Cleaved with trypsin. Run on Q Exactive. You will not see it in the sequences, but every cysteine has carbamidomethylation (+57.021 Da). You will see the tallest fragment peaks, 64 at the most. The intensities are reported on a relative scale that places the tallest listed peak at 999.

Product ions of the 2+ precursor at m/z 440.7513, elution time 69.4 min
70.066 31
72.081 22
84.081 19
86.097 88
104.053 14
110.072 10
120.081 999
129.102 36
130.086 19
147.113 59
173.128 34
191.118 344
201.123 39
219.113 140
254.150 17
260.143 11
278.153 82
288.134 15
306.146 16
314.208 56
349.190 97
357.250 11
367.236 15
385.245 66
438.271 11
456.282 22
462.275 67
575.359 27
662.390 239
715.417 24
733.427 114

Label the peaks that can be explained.
- imm. K-NH3, 84.08
- imm. L/I, 86.10
- imm. M, 104.05
- imm. F, 120.08
- y1-H2O, 129.10
- y1-NH3, 130.09
- y1, 147.11
- int. SL-CO, 173.13
- a2, 191.12
- int. SL, 201.12
- b2, 219.11
- y2-H2O, 260.14
- y2, 278.15
- b3-H2O, 288.13
- b3, 306.15
- int. SLL, 314.21
- y3, 349.19
- int. ASLL, 385.25
- y4, 462.28
- y5, 575.36
- y6, 662.39
- y7-H2O, 715.42
- y7, 733.43

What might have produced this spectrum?
- FASLLAMK	99%

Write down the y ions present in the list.
y1, y2, y3, y4, y5, y6 and y7.

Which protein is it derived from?
Histidinol dehydrogenase (hisD, A0ABX6ELJ6, Methylocystis rosea), residues 16 to 23.

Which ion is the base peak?
For m/z 120.081, the assignment is imm. F: the immonium ion of phenylalanine.